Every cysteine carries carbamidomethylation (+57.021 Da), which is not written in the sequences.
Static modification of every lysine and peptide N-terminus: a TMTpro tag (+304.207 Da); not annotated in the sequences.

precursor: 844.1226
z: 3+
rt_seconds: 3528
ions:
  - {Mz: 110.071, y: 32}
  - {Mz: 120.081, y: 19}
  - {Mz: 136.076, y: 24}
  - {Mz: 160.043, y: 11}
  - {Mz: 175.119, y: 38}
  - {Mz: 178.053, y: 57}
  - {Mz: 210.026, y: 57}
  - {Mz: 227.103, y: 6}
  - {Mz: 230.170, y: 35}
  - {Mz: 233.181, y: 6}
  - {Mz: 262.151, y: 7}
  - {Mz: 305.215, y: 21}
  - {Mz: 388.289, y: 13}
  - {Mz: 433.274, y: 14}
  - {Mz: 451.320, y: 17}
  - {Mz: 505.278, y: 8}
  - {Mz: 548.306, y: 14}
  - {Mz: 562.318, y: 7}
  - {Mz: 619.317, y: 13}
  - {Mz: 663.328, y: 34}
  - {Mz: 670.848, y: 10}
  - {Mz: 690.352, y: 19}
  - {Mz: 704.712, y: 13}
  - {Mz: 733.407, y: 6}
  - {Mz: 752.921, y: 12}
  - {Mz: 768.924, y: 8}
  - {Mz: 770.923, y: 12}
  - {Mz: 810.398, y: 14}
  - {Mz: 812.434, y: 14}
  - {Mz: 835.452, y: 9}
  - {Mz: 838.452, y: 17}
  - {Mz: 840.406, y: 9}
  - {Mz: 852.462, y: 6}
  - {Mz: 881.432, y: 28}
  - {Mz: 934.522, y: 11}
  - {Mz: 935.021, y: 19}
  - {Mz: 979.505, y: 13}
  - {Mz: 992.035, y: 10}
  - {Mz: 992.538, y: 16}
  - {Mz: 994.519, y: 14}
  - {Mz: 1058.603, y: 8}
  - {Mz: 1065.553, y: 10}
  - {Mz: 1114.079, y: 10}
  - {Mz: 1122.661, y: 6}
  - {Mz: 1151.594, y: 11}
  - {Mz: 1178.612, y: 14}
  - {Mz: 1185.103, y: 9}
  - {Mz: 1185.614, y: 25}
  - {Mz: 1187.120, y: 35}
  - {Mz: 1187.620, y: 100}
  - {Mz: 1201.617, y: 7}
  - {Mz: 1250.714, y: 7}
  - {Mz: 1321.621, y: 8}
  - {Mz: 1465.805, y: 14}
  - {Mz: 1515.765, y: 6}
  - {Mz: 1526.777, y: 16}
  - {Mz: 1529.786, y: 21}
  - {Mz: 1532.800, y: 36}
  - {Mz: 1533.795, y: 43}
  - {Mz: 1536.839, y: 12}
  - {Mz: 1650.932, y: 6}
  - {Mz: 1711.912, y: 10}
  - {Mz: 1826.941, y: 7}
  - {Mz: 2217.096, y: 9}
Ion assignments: y1 at 175.12, y2 at 262.15, y6 at 619.32, y7 at 690.35, y8 at 1122.66, y9 at 1250.71, y11 at 1465.81, y11^2 at 733.41, y12 at 1536.84, y12^2 at 768.92, y15^2 at 934.52, b1 at 433.27, b2 at 548.31, b3 at 663.33, b4 at 810.40, b5 at 881.43, b6 at 994.52, b7 at 1065.55, b13^2 at 992.04, b17^2 at 1178.61, precursor-17^3 at 838.45, F immonium at 120.08, cleaved tag at 305.22, y15^2+i at 935.02, b13^2+i at 992.54
Leading candidate: QDDFALASQQKAASAQSR
ID confidence: 0.99
Monoisotopic mass: 2529.3433 Da; Intensity explained: 34%; Backbone bonds with an ion: 14 of 17; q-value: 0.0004; Protein: 3-ketoacyl-CoA thiolase A, peroxisomal (Acaa1a, Q921H8); Residues: 199-216; Taxon: Mus musculus; Observed mass: 2529.346 Da

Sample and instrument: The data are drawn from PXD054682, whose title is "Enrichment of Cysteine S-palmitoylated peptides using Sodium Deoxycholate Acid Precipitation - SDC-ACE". Species listed for the study: Acyrthosiphon pisum and Mus musculus. Protease: trypsin. The peptide ions were fragmented by HCD.